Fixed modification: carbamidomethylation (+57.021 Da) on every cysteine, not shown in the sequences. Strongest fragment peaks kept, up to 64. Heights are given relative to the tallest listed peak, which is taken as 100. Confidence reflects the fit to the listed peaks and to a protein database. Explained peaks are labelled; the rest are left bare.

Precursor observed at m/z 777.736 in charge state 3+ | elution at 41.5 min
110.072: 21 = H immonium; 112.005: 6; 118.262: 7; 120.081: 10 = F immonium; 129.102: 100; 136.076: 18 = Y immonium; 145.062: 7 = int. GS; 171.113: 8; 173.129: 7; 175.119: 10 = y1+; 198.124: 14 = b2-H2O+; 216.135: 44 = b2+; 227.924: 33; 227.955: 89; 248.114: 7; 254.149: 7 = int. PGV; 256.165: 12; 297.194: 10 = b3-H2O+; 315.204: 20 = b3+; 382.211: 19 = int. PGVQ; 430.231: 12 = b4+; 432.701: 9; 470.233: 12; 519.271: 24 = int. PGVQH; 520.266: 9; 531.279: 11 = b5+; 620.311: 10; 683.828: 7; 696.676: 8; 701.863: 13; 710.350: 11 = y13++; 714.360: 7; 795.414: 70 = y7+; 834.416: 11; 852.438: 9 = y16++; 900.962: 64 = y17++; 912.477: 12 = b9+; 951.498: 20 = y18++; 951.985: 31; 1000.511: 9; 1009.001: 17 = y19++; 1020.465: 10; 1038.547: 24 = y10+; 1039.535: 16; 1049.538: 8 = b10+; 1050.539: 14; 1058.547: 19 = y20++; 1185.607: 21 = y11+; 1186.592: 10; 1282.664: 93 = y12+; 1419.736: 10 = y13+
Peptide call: SKVDTPGVQHPFGSVPFGYGVR
Conf.: 0.99
Molecular formula: C107H159N29O30
Explained intensity: 57%
Backbone bonds with an ion: 11 of 21
Observed mass: 2330.186 Da
Order taken from the database: S1-K2, G7-Q9, G13-V15, P16-V21

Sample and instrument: The study's record names Mus musculus and Heterocephalus glaber. Recorded for this sample: extract: in-gel tryptic digest. The proteins underwent trypsin digestion. How were the spectra acquired? On Orbitrap Exploris 480, using HCD.